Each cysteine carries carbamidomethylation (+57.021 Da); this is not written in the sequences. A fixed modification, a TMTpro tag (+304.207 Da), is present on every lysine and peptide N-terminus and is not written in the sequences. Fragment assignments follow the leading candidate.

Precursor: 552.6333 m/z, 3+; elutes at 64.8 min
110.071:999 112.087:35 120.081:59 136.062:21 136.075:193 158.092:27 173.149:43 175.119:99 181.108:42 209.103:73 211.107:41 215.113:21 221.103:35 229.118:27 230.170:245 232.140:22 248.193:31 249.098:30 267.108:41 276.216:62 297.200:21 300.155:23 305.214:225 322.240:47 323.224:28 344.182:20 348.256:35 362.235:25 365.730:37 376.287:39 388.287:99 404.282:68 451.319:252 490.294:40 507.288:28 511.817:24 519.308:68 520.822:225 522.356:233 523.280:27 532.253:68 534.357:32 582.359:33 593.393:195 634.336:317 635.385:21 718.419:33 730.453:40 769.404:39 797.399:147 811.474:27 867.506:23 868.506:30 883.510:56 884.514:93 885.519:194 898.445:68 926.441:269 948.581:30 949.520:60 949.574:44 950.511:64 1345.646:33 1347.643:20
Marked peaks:
y1 +K 451.319
y2 +A 522.356
y3 +A 593.393
y3²⁺ 297.200
y4 +H 730.453
y4²⁺ 365.730
b1 +V 404.282
b2 +D 519.308
b3 +D 634.336
b4 +Y 797.399
b5 +E 926.441
b6²⁺ +H 532.253
a1 376.287
a4 769.404
a5 898.445
int(HA-CO) 181.108
int(HA) 209.103
int(EH-H2O) 249.098
int(EH) 267.108
Imm-H 110.071
Imm-Y 136.075
tag ion 305.214
Top candidate: VDDYEHAAK
Estimated probability: 0.99
Mods: only the fixed ones; Molecular formula: C61[13C]14H116N14[15N]4O23; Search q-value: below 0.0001

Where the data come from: Source organism: Homo sapiens. Digest: trypsin. Instrument: Orbitrap Exploris 480, HCD.